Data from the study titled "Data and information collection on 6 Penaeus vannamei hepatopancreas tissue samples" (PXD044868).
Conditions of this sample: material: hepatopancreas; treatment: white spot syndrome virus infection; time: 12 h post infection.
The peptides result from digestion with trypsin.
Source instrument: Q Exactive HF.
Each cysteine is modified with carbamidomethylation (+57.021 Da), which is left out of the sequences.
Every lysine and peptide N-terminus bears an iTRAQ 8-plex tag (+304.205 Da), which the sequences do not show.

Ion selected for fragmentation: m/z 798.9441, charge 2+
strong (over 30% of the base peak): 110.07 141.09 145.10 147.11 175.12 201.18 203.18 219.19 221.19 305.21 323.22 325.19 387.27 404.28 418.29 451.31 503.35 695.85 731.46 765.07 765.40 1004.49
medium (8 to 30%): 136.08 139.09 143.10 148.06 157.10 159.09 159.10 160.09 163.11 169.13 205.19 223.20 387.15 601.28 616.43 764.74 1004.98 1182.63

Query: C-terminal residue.
It is glutamate (E).

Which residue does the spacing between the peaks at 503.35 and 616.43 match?
Observed difference: 113.08. Matching residue: leucine or isoleucine (L/I). Residue mass: 113.08.

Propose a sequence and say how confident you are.
VVIDPPAPVQEE (prob. 99%)

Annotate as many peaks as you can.
148.06 -> y_1 | 601.28 -> y_5 | 404.28 -> b_1 | 503.35 -> b_2 | 616.43 -> b_3 | 731.46 -> b_4 | 387.15 -> y_3-H2O

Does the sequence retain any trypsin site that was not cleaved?
Count: 0.

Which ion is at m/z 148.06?
Peak m/z 148.06 -> y_1: the last residue (E), charge 1+.

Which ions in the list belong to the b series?
b1, b2, b3 and b4.